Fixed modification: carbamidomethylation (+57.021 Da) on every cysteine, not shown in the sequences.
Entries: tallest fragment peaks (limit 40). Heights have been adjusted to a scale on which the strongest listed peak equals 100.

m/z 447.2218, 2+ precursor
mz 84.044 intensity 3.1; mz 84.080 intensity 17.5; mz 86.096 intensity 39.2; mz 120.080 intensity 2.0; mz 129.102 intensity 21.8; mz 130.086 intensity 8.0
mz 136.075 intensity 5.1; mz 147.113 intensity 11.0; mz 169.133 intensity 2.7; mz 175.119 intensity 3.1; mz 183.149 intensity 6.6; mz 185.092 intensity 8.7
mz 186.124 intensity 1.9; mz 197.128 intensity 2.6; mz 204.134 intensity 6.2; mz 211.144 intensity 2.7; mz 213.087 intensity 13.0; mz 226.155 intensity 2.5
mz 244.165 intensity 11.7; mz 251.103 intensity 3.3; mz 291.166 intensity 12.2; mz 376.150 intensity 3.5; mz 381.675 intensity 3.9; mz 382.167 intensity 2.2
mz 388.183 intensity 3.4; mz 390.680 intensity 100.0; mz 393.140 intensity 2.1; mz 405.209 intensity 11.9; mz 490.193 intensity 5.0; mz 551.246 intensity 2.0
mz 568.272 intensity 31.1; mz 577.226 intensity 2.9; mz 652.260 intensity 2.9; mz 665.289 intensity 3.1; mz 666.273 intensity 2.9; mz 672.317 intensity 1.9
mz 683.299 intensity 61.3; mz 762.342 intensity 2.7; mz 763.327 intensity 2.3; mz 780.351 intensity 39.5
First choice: LPDYNSGK (confidence 99%)
Elemental formula: C39H60N10O14; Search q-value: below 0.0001; Protein: Voltage-dependent anion-selective channel protein 2 (KIW84_025012, A0A9D4YH14); Position in protein: 130-137; Species: Pisum sativum; Neutral mass: 892.429 Da; Residues whose order the peaks leave open: none
Explained peaks:
ion	m/z
immonium K-NH3	84.080
immonium L/I	86.096
y1-H2O+	129.102
y1-NH3+	130.086
immonium Y	136.075
y1+	147.113
a2+	183.149
internal PD-CO	185.092
y2-H2O+	186.124
y2+	204.134
b2+	211.144
internal PD	213.087
y3+	291.166
internal PDY	376.150
y7-H2O++	381.675
y7-NH3++	382.167
y4-NH3+	388.183
y7++	390.680
internal DYN	393.140
y4+	405.209
internal PDYN	490.193
y5-NH3+	551.246
y5+	568.272
internal PDYNS	577.226
y6-H2O+	665.289
y6-NH3+	666.273
y6+	683.299
y7-H2O+	762.342
y7-NH3+	763.327
y7+	780.351

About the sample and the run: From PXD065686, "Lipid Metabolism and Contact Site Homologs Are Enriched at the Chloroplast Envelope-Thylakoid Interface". This sample is of Lathyrus oleraceus origin. Sample conditions: material: chloroplast membrane fraction; extract: sucrose gradient membrane fraction, in-gel tryptic digest. Digestion protease: trypsin. Spectrometer: Orbitrap Eclipse.